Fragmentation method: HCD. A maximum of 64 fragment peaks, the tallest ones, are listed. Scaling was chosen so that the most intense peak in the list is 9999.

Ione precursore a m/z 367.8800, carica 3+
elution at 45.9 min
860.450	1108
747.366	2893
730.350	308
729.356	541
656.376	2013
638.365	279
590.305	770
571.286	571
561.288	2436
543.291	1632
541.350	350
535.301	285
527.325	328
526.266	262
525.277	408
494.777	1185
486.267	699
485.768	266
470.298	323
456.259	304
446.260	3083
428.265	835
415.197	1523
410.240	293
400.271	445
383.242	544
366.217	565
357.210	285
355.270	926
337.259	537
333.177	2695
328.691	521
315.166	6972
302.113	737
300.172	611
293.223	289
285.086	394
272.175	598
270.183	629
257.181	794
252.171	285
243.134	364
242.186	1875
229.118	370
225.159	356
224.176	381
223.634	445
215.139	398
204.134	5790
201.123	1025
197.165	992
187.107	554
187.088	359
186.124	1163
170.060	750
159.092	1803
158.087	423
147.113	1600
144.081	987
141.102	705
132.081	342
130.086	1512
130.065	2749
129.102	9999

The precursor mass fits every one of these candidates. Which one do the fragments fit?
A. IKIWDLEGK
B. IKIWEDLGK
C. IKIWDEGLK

Answer: A

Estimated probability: 99%
Peak identities: 129.102 y1-H2O, 130.086 y1-NH3, 147.113 y1, 158.087 y3-H2O++, 159.092 immonium W, 186.124 y2-H2O, 187.107 y2-NH3, 201.123 int(DL-CO), 204.134 y2, 215.139 int(LE-CO), 223.634 y4++, 224.176 b2-H2O, 225.159 b2-NH3, 229.118 int(DL), 242.186 b2, 243.134 int(LE), 272.175 int(IW-CO), 300.172 int(IW), 302.113 int(WD), 315.166 y3-H2O, 328.691 b5++, 333.177 y3, 337.259 b3-H2O, 355.270 b3, 415.197 int(IWD), 428.265 int(KIW), 446.260 y4, 485.768 y8-H2O++, 486.267 y8-NH3++, 494.777 y8++, 541.350 b4, 543.291 int(KIWD), 561.288 y5, 638.365 b5-H2O, 656.376 b5, 729.356 y6-H2O, 747.366 y6, 860.450 y7